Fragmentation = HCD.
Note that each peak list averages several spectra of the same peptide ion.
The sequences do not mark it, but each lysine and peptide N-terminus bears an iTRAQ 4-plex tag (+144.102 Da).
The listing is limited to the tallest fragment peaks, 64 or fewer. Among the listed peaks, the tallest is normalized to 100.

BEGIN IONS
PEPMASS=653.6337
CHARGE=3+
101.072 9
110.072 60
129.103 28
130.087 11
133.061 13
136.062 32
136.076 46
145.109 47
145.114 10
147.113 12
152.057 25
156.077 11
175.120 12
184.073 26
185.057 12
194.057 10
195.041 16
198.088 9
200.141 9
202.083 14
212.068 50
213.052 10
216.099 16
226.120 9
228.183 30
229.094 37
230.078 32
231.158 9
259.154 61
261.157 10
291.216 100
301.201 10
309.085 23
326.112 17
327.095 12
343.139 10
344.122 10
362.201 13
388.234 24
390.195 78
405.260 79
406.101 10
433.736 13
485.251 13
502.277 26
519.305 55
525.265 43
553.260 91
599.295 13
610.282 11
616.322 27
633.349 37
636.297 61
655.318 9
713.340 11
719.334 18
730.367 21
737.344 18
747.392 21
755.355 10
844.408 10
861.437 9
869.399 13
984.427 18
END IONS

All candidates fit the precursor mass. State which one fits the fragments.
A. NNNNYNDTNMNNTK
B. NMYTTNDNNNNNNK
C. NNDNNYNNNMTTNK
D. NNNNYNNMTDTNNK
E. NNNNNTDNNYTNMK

Candidate B.

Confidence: 99%
Peak annotations:
- y1, 291.216
- b3, 553.260
- y2, 405.260
- b2, 390.195
- b1, 259.154
- b4-H2O, 636.297
- y3, 519.305
- tag ion, 145.109
- Y immonium, 136.076
- a3, 525.265
- y4, 633.349
- int. NN, 229.094
- int. ND, 230.078
- y4-NH3, 616.322
- y3-NH3, 502.277
- y2-NH3, 388.234
- y5, 747.392
- y5-NH3, 730.367
- b5-H2O, 737.344
- b7, 984.427
- int. TN, 216.099
- int. ND-CO, 202.083
- a2, 362.201
- b6, 869.399
- y6-NH3, 844.408
- int. NDN, 344.122
- int. NNN, 343.139
- b5, 755.355
- y6, 861.437
- int. TN-H2O, 198.088
- a1, 231.158